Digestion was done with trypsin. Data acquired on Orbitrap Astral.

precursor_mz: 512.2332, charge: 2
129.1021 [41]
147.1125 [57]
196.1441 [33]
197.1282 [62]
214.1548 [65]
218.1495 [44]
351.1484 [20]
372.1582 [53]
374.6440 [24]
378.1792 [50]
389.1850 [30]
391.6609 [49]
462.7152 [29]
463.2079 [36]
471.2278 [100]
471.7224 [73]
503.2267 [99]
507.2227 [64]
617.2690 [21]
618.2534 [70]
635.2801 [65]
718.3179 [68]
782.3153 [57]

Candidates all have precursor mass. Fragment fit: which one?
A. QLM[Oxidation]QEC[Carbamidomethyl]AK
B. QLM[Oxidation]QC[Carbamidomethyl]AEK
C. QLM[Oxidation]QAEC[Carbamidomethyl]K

It's A: QLM[Oxidation]QEC[Carbamidomethyl]AK. b and y ion matches: 8 for A, 6 for B and 6 for C.

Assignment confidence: very high, 98%
Matched peaks: 147.1125 (y1 +K), 218.1495 (y2 +A), 378.1792 (y3 +C[Carbamidomethyl]), 507.2227 (y4 +E), 635.2801 (y5 +Q), 782.3153 (y6 +M[Oxidation]), 391.6609 (y6 2+), 389.1850 (b3 +QLM[Oxidation]), 129.1021 (y1-H2O), 617.2690 (y5-H2O), 618.2534 (y5-NH3), 718.3179 (y6-CH4SO), 372.1582 (b3-NH3), 214.1548 (a2), 503.2267 (p-H2O 2+)